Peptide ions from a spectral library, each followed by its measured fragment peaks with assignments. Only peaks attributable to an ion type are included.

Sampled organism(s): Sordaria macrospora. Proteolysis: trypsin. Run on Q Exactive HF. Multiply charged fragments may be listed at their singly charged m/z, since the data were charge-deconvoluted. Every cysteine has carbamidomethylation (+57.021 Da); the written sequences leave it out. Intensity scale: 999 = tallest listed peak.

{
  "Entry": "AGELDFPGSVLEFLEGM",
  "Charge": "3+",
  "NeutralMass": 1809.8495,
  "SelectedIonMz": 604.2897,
  "ms2": {"129.066": [103, "b2"],"150.059": [999, "y1"],"189.070": [64, "y2-H2O"],"207.080": [699, "y2"],"224.103": [117, "int. PGS-H2O"],"242.114": [71, "int. PGS"],"258.109": [361, "b3"],"300.157": [183, "int. GEL"],"318.112": [126, "y3-H2O"],"341.183": [69, "int. PGSV"],"360.157": [62, "int. DFP"],"371.190": [59, "b4"],"372.193": [96, "int. LEF-H2O"],"390.202": [254, "int. LEF"],"454.266": [67, "int. PGSVL"],"468.211": [120, "b5-H2O"],"486.218": [156, "b5"],"583.310": [263, "int. PGSVLE"],"633.279": [182, "b6"],"856.389": [91, "b9-H2O"],"874.403": [142, "b9"],"955.450": [101, "b10-H2O"],"973.474": [105, "b10"],"1215.590": [155, "b12"]}
}
Posterior probability: 99%

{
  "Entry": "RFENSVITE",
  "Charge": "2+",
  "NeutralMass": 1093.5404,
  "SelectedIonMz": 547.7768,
  "ms2": {"84.045": [70, "E-H2O immonium"],"86.097": [567, "L/I immonium"],"102.056": [56, "E immonium"],"120.081": [94, "F immonium"],"130.050": [101, "y1-H2O"],"148.061": [532, "y1"],"187.145": [87, "int. IT-CO"],"197.128": [20, "int. IT-H2O"],"215.140": [170, "int. IT"],"231.098": [192, "y2-H2O"],"249.109": [999, "y2"],"362.190": [23, "y3"],"433.218": [45, "b3"],"606.300": [51, "a5"],"616.282": [81, "b5-H2O"],"634.296": [413, "b5"],"705.370": [350, "a6"],"715.349": [19, "b6-H2O"],"716.338": [21, "b6-NH3"],"733.365": [762, "b6"],"818.455": [506, "a7"],"846.450": [435, "b7"],"919.498": [54, "a8"],"947.491": [113, "b8"]}
}
Posterior probability: 99%